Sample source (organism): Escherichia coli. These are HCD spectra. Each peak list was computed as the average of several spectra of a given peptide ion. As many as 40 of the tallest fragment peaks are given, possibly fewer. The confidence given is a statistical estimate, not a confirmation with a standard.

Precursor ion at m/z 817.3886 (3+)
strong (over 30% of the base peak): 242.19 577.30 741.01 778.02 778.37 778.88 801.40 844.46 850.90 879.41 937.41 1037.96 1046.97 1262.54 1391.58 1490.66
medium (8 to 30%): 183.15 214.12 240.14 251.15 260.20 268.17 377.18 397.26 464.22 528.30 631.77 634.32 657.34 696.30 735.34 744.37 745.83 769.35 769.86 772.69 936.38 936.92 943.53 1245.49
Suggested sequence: IKGYDGPIVEC[Carbamidomethyl]EKC[Carbamidomethyl]GSEMHLK - 0.99
Modifications: carbamidomethylation on C11 and carbamidomethylation on C14
Formula: C104H168N28O34S3
Monoisotopic mass: 2449.1440 Da
Explained intensity: 25%
Backbone bonds with an ion: 10 of 20
Protein: DNA topoisomerase 1 (topA, P06612)
Protein positions: 701-721
Protein's organism: Escherichia coli
Ions assigned: b_2 at 242.19; y_2 at 260.20; internal-GPI at 268.17; y_3 at 397.26; internal-KGYD at 464.22; y_4 at 528.30; b_5 at 577.30; b_6 at 634.32; y_5 at 657.34; y_7 at 801.40; b_8 at 844.46; b_9 at 943.53